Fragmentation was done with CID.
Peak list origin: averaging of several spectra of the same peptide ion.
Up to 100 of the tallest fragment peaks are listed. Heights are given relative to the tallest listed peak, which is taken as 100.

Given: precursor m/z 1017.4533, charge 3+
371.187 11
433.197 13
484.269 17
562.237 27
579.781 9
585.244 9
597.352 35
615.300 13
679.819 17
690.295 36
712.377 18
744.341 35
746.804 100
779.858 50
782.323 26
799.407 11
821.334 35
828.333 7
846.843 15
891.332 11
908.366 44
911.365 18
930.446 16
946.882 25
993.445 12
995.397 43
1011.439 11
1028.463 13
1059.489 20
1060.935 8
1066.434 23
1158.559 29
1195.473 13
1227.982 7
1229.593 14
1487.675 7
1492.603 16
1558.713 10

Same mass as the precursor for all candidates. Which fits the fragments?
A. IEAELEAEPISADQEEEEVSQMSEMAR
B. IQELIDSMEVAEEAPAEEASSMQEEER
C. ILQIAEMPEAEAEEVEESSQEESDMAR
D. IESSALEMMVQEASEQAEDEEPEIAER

IQELIDSMEVAEEAPAEEASSMQEEER, option B. Counting the matched b and y ions gives 0 for A, 26 for B, 1 for C and 0 for D.

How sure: secure, 99%
Interpreted peaks:
- 371.187: b(3)
- 433.197: y(3)
- 484.269: b(4)
- 562.237: y(4)
- 585.244: int. PAEEAS
- 597.352: b(5)
- 690.295: y(5)
- 712.377: b(6)
- 746.804: y(13)++
- 782.323: y(14)++
- 799.407: b(7)
- 821.334: y(6)
- 846.843: y(15)++
- 891.332: y(7)-NH3
- 908.366: y(7)
- 911.365: y(16)++
- 930.446: b(8)
- 946.882: y(17)++
- 995.397: y(8)
- 1011.439: p-H2O+++
- 1059.489: b(9)
- 1060.935: y(19)++
- 1066.434: y(9)
- 1158.559: b(10)
- 1195.473: y(10)
- 1229.593: b(11)
- 1487.675: b(13)
- 1492.603: y(13)
- 1558.713: b(14)